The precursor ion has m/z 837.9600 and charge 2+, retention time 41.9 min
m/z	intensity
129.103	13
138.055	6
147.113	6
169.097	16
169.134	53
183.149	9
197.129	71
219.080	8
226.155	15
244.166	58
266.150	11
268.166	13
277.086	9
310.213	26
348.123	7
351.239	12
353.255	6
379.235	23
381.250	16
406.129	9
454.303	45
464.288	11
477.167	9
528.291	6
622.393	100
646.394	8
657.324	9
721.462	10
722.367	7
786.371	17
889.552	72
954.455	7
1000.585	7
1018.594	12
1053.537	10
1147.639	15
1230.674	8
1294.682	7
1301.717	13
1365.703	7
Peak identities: 129.10 -> y_1-H2O, 147.11 -> y_1, 169.10 -> internal PA, 169.13 -> a_2, 197.13 -> b_2, 219.08 -> internal AM(ox), 226.16 -> y_2-H2O, 244.17 -> y_2, 266.15 -> internal PAP, 268.17 -> internal PAV, 277.09 -> internal M(ox)E, 310.21 -> b_3, 348.12 -> internal AM(ox)E, 353.26 -> a_4, 379.24 -> internal PAPL, 381.25 -> b_4, 406.13 -> internal M(ox)EE, 454.30 -> y_4, 464.29 -> b_5-CH4SO, 477.17 -> internal AM(ox)EE, 528.29 -> b_5, 622.39 -> y_6, 657.32 -> b_6, 721.46 -> y_7, 786.37 -> b_7, 889.55 -> y_9, 954.46 -> b_9, 1000.59 -> y_10-H2O, 1018.59 -> y_10, 1053.54 -> b_10, 1147.64 -> y_11, 1230.67 -> y_12-CH4SO, 1294.68 -> y_12, 1301.72 -> y_13-CH4SO, 1365.70 -> y_13
Leading candidate: PVIAM(ox)EEPAVPAPLPK (confidence 99%)
Formula: C77H127N17O22S
Protein: Hematopoietic lineage cell-specific protein (HCLS1, P14317)
Protein positions: 281-296
Species: Homo sapiens

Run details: In terms of species, the sample is from Homo sapiens. Acquired with HCD fragmentation.